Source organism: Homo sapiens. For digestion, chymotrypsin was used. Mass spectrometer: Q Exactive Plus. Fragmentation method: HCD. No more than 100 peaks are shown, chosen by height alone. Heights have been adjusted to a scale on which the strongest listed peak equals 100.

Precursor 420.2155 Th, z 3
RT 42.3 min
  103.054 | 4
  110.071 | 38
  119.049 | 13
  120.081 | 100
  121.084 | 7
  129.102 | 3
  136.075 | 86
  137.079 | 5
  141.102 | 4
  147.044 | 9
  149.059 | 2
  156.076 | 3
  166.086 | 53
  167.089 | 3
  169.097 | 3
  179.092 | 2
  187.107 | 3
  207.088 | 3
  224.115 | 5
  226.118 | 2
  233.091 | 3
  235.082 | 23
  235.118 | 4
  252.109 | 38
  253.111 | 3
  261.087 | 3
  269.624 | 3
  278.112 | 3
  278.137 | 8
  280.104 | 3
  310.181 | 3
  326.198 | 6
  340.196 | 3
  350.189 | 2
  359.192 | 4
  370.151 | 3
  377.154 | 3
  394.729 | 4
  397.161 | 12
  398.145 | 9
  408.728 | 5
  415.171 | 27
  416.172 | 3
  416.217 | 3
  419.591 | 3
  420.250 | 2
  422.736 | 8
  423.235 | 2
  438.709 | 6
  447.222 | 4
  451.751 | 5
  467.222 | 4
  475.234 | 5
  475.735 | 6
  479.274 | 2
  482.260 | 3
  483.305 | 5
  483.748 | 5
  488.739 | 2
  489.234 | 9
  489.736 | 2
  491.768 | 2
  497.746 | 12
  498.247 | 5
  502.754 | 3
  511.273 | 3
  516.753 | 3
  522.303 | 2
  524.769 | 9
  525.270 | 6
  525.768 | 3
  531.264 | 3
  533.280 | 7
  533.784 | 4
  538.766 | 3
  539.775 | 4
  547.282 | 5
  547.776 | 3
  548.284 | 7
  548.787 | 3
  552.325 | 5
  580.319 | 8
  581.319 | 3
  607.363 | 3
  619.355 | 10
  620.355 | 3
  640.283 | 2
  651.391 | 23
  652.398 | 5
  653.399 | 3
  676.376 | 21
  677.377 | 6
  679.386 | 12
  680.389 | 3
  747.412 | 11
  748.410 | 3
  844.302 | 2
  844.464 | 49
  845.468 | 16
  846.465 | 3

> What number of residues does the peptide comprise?
It contains 11 residues.

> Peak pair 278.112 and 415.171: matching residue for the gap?
With a residue mass of 137.059, histidine (H) matches the gap of 137.059.

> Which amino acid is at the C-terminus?
Phenylalanine, F.

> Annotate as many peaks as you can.
- y1 +F, 166.086
- y4 +RTV, 522.303
- y5 +P, 619.355
- y5++, 310.181
- y6 +G, 676.376
- y7 +A, 747.412
- y8 +P, 844.464
- y8++, 422.736
- y10++ +NH, 548.284
- b2 +YN, 278.112
- b3 +H, 415.171
- b6 +PAG, 640.283
- b8++ +PR, 447.222
- b9++ +T, 497.746
- b10++ +V, 547.282
- y9-H2O++, 482.260
- y10-NH3++, 539.775
- b2-NH3, 261.087
- b3-H2O, 397.161
- b3-NH3, 398.145
- b8-NH3++, 438.709
- b9-H2O++, 488.739
- b9-NH3++, 489.234
- b10-NH3++, 538.766
- internal-PA-CO, 141.102
- internal-PA, 169.097
- internal-NH-CO, 224.115
- internal-PAG, 226.118
- internal-HP, 235.118
- internal-NH, 252.109
- internal-PAGPR, 479.274
- internal-PAGPRT, 580.319
- imm H, 110.071
- imm F, 120.081
- imm Y, 136.075
- imm F 13C, 121.084
- imm Y 13C, 137.079
- y1 13C, 167.089
- internal-NH 13C, 253.111
- b3 13C, 416.172
- y8++ 13C, 423.235
- b9-NH3++ 13C, 489.736
- b9++ 13C, 498.247
- y10++ 13C, 548.787
- internal-PAGPRT 13C, 581.319
- y5 13C, 620.355
- y6 13C, 677.377
- y7 13C, 748.410
- y8 13C, 845.468
- y8 13C2, 846.465

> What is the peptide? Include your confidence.
YNHPAGPRTVF (prob. 99%)

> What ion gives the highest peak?
Ion: imm F. m/z: 120.081. Corresponds to the immonium ion of phenylalanine.

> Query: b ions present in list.
b2, b3, b6, b8, b9 and b10.

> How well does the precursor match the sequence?
From the calculated m/z, 420.2158, an error of -0.6 ppm follows.

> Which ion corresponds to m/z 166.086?
m/z 166.086: y1, the last residue (F), charge 1+.